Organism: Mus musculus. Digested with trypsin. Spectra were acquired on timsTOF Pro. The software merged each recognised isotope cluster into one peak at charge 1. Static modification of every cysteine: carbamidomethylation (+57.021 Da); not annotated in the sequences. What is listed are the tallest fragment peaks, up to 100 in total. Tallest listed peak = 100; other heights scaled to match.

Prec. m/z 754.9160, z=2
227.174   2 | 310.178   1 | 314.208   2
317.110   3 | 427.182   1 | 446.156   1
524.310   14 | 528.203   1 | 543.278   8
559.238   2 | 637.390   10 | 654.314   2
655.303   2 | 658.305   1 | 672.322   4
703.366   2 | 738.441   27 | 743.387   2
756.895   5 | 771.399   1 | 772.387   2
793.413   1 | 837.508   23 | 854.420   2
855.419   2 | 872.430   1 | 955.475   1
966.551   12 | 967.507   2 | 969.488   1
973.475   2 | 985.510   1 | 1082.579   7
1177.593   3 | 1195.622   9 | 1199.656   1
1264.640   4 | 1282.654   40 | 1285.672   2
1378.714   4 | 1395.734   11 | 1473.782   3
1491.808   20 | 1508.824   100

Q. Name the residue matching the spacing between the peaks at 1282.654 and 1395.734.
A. The residue mass of leucine or isoleucine (L/I) is 113.084, which matches the gap of 113.080.

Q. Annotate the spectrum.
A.
y2 +YK: 310.178
y3 +K(+86.04): 524.310
y4 +I: 637.390
y5 +T: 738.441
y6 +V: 837.508
y7 +E: 966.551
y9 +ND: 1195.622
y10 +S: 1282.654
y11 +L: 1395.734
b2 +LL: 227.174
b3 +S: 314.208
b5 +ND: 543.278
b6 +E: 672.322
b7 +V: 771.399
b8 +T: 872.430
b9 +I: 985.510
b10 +K(+86.04): 1199.656
y10-H2O: 1264.640
y11-NH3: 1378.714
b6-H2O: 654.314
b6-NH3: 655.303
b8-H2O: 854.420
b8-NH3: 855.419
b9-H2O: 967.507
precursor: 1508.824
int(SND): 317.110
int(SNDE): 446.156

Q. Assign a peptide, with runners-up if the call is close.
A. LLSNDEVTIK(+86.04)YK, fairly high

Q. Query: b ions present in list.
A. b2, b3, b5, b6, b7, b8, b9 and b10.

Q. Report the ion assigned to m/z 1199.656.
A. Assignment for m/z 1199.656: b10, i.e. the first 10 residues (LLSNDEVTIK), charge 1+.

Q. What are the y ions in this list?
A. y2, y3, y4, y5, y6, y7, y9, y10 and y11.